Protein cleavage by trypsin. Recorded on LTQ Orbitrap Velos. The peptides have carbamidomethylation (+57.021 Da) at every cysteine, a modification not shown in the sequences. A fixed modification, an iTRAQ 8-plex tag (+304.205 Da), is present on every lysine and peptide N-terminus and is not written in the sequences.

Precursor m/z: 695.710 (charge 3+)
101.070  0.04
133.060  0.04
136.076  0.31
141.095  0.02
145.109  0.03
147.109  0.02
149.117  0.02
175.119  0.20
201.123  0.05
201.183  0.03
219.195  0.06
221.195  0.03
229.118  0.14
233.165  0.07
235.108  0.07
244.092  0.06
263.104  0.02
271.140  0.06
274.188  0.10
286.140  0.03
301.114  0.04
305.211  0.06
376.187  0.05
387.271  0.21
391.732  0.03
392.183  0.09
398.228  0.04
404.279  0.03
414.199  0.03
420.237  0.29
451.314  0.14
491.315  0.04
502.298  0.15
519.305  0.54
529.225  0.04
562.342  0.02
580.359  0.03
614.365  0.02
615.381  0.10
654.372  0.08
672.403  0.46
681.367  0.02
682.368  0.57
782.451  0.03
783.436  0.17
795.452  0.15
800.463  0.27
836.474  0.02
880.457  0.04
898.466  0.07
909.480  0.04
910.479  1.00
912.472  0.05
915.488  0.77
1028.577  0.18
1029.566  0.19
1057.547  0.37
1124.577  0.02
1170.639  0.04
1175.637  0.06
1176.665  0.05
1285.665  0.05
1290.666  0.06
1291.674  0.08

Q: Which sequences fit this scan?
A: DVYLDFIDQGLDIVR, probability 0.99

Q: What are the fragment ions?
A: Imm-Q = 101.070, Imm-Y = 136.076, y1 = 175.119, internal-LD-CO = 201.123, internal-LD = 229.118, internal-DF-CO = 235.108, internal-DQ = 244.092, internal-DF = 263.104, y2 = 274.188, internal-GLD = 286.140, internal-DQG = 301.114, intact tag = 305.211, internal-LDF = 376.187, y3 = 387.271, y7-H2O^2+ = 391.732, internal-YLD = 392.183, internal-IDQG = 414.199, b1 = 420.237, a2 = 491.315, y4 = 502.298, b2 = 519.305, y5 = 615.381, a3 = 654.372, y6 = 672.403, b3 = 682.368, y7-H2O = 782.451, y7-NH3 = 783.436, b4 = 795.452, y7 = 800.463, y8-NH3 = 898.466, b5 = 910.479, y8 = 915.488, y9 = 1028.577, b6 = 1057.547, b7 = 1170.639, y10 = 1175.637, b8 = 1285.665, y11 = 1290.666, y11 13C = 1291.674